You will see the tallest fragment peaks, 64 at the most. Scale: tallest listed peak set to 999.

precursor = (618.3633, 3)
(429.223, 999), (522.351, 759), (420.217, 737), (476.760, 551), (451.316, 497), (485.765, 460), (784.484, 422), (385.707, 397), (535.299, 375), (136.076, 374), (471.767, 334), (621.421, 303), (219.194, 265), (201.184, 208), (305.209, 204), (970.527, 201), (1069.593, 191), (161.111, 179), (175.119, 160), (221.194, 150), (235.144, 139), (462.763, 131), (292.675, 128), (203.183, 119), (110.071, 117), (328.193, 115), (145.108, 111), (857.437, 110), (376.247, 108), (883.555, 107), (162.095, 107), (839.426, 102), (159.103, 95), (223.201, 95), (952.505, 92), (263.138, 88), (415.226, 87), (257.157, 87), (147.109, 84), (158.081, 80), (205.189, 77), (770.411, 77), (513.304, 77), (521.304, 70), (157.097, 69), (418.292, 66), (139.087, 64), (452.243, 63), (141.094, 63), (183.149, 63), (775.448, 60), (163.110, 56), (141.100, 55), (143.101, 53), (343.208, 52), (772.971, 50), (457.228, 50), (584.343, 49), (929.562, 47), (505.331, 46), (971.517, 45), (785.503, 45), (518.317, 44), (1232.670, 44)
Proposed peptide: (+304.21)-AHAADSLVYVAK(+304.21) (confidence 0.99)
Modified residues: an iTRAQ 8-plex tag on the N-terminus and an iTRAQ 8-plex tag on K12 | Formula: C70[13C]14H137N21[15N]2O23 | Error: +0.7 ppm | Cleavages seen: 11 of 11 | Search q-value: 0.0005 | Taxon: Phaeodactylum tricornutum | Observed mass: 1852.068 Da | Residues whose order the peaks leave open: none
Peak identities: 110.071 -> H immonium, 136.076 -> Y immonium, 235.144 -> int(VY-CO), 257.157 -> b2 2+, 263.138 -> int(VY), 292.675 -> b3 2+, 305.209 -> tag ion, 328.193 -> b4 2+, 376.247 -> b1, 385.707 -> b5 2+, 420.217 -> b6-H2O 2+, 429.223 -> b6 2+, 451.316 -> y1, 476.760 -> b7-H2O 2+, 485.765 -> b7 2+, 505.331 -> y2-NH3, 513.304 -> b2, 522.351 -> y2, 535.299 -> b8 2+, 584.343 -> b3, 621.421 -> y3, 770.411 -> b5, 784.484 -> y4, 839.426 -> b6-H2O, 857.437 -> b6, 883.555 -> y5, 952.505 -> b7-H2O, 970.527 -> b7, 1069.593 -> b8

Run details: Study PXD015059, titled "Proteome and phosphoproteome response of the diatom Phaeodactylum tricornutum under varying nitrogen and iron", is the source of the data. The sample was prepared from Phaeodactylum tricornutum. Conditions of this sample: material: cells. Protease used: trypsin. Acquisition instrument: LTQ Orbitrap Velos.